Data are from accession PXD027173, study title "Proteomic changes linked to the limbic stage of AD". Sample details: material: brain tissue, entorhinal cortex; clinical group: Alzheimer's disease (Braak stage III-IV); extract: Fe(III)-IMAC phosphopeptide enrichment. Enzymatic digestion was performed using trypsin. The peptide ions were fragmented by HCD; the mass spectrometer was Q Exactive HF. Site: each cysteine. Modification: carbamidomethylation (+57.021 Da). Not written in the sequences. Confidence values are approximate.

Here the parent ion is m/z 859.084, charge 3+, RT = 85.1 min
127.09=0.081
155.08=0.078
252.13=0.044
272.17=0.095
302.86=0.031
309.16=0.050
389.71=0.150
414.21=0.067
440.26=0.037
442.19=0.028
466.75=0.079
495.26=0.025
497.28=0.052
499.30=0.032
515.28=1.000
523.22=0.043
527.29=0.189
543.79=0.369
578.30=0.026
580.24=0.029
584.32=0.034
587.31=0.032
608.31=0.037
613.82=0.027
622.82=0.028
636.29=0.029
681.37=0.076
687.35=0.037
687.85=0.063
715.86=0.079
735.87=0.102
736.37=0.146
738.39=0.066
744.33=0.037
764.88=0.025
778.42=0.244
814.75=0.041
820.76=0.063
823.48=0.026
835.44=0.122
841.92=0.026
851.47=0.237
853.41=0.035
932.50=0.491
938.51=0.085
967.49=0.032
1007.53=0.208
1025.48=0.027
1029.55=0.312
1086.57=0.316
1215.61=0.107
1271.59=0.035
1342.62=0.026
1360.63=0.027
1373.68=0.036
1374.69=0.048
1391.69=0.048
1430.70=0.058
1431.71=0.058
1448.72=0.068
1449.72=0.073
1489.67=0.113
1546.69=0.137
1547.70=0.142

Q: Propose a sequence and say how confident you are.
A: AADRLPNLSS[Phospho]PSAEGPPGPPSGPAPR
Posterior probability: 98%

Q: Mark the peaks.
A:
- internal GP-28, 127.09
- internal GP, 155.08
- internal GPP, 252.13
- y2, 272.17
- internal GPPG, 309.16
- y8^2, 389.71
- b4, 414.21
- y4, 440.26
- internal PSAEG, 442.19
- y10^2, 466.75
- y5, 497.28
- a5, 499.30
- y11^2, 515.28
- b5, 527.29
- y12^2, 543.79
- y6, 584.32
- y13^2, 608.31
- b12-18^2, 636.29
- y7, 681.37
- y15^2, 687.35
- y15^2+i, 687.85
- y16^2, 735.87
- y16^2+i, 736.37
- b7, 738.39
- y8, 778.42
- a8, 823.48
- y9, 835.44
- b8, 851.47
- prec-17^3, 853.41
- y10, 932.50
- b9, 938.51
- b10-98, 1007.53
- y11, 1029.55
- y12, 1086.57
- y13, 1215.61
- b12-18, 1271.59
- b13-18, 1342.62
- b13, 1360.63
- y15, 1373.68
- y15+i, 1374.69
- b14-98, 1391.69
- b15-98, 1448.72
- b15-98+i, 1449.72
- b14, 1489.67
- b15, 1546.69
- b15+i, 1547.70

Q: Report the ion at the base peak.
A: The identity of the m/z 515.28 peak is y11^2: the last 11 residues (PPGPPSGPAPR), charge 2+.